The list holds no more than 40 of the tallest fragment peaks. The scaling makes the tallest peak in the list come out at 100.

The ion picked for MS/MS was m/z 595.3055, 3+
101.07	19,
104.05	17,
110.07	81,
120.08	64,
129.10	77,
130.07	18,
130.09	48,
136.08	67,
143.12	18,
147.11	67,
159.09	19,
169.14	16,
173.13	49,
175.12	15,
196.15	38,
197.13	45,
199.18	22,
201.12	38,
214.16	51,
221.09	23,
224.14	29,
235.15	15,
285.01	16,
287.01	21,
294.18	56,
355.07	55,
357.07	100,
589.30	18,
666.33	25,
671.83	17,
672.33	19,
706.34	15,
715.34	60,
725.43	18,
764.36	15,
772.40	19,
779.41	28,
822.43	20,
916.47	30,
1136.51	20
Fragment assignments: a1 (101.07) | immonium M (104.05) | immonium H (110.07) | immonium F (120.08) | y1-H2O (129.10) | y1-NH3 (130.09) | y1 (147.11) | immonium W (159.09) | int IS-CO (173.13) | int IS (201.12) | a2 (214.16) | b2-H2O (224.14) | y2 (294.18) | p-H2O 3+ (589.30) | y5 (666.33) | y11 2+ (671.83) | b12-H2O 2+ (672.33) | y12-H2O 2+ (706.34) | y12 2+ (715.34) | y6 (779.41) | y7 (916.47)
Candidate sequences: {"QLISGMTHHLGWEFK": 0.99}
Mods: none; Precursor mass error: +4.0 ppm; Share of listed intensity explained: 60%; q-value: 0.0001; Organism: Saccharomyces cerevisiae; Neutral mass: 1782.895 Da; Stretches of unproven order: Q1-I3, G5-H8, G11-E13

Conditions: The sample originates from Saccharomyces cerevisiae. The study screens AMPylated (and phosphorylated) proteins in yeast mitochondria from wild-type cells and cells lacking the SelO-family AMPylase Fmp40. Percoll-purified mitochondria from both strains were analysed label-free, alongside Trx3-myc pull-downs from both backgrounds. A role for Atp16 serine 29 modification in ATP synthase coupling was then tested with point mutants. Proteolytic enzyme: trypsin. Dissociation method: HCD.